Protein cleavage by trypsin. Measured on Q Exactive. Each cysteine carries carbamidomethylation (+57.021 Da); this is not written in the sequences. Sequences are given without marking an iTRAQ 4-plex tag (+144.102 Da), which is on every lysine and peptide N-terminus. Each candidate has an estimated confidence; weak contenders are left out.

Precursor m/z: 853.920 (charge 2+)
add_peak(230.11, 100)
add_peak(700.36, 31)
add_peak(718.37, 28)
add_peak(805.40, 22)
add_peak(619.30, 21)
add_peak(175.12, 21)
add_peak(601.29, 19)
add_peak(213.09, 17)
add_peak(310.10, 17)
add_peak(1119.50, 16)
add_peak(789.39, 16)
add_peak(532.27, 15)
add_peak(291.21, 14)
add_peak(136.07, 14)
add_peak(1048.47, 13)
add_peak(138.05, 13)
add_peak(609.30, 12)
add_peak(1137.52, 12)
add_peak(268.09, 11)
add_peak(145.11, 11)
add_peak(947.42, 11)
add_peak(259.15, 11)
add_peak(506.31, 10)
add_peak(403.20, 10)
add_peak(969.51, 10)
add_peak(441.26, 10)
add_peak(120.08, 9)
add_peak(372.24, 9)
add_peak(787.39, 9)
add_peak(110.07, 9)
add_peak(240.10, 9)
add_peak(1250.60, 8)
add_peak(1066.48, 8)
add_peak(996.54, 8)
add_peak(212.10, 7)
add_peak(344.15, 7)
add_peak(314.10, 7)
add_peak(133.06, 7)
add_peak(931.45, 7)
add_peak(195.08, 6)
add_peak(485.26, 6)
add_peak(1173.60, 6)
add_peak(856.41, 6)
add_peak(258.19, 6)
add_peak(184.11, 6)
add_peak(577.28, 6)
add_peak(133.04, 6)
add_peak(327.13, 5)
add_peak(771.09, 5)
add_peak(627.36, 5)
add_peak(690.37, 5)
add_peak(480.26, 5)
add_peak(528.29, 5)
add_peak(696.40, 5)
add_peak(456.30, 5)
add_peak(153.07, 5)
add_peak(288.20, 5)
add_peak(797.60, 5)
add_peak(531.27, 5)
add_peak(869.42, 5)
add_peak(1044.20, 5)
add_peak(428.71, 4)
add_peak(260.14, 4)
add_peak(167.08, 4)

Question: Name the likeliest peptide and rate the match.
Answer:
  NLCSVSCTALLNPN, almost certain

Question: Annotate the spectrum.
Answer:
y1 133.06
y2 230.11
y3 344.15
b1 259.15
b2 372.24
b3 532.27
b4 619.30
b5 718.37
b6 805.40
b8 1066.48
b9 1137.52
b10 1250.60
y2-H2O 212.10
y2-NH3 213.09
y3-NH3 327.13
b4-H2O 601.29
b5-H2O 700.36
b6-H2O 787.39
b7-H2O 947.42
b8-H2O 1048.47
b9-H2O 1119.50
a5 690.37
imm(C(cam)) 133.04
tag ion 145.11

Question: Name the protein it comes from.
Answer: Lysozyme-like protein 4 (Lyzl4, Q9D925), residues 89 to 102.

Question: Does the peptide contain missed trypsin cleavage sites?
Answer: The peptide contains none.